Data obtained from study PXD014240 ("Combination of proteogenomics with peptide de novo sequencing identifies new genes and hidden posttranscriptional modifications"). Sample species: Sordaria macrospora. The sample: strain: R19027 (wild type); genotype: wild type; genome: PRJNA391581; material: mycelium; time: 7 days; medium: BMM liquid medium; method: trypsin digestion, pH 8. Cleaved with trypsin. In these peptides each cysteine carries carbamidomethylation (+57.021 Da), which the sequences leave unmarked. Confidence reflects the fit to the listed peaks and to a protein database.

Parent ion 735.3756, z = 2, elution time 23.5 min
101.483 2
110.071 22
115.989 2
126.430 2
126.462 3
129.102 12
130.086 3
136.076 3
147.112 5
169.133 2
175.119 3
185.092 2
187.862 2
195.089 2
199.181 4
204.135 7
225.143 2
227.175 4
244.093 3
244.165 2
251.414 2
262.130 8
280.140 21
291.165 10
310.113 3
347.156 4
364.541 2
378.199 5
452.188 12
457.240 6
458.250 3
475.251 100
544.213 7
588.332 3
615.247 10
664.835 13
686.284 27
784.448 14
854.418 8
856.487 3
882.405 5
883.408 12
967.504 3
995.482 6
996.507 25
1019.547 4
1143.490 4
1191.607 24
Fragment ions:
- 147.112: y(1) +K
- 204.135: y(2) +G
- 291.165: y(3) +S
- 378.199: y(4) +S
- 475.251: y(5) +P
- 588.332: y(6) +I
- 784.448: y(8) +PV
- 280.140: b(3) +AAH
- 452.188: b(5) +GD
- 615.247: b(6) +Y
- 686.284: b(7) +A
- 882.405: b(9) +PV
- 995.482: b(10) +I
- 129.102: y(1)-H2O
- 130.086: y(1)-NH3
- 457.240: y(5)-H2O
- 262.130: b(3)-H2O
- 854.418: a(9)
- 185.092: internal PS
- 195.089: internal HG
- 310.113: internal HGD
- 110.071: Imm-H
- 136.076: Imm-Y
Hits:
1. AAHGDYAPVIPSSGK	99%
Modifications: none; Calculated monoisotopic mass: 1468.7310 Da; Precursor error: +3.8 ppm; Share of listed intensity explained: 69%; Cleavages seen: 10 of 14; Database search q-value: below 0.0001; Protein match: FAD-binding PCMH-type domain-containing protein (SMACR_00547, A0A8S8ZZL1); Residues: 444-458; Neutral mass: 1468.737 Da; Stretches of unproven order: A1-H3, G4-D5, P8-V9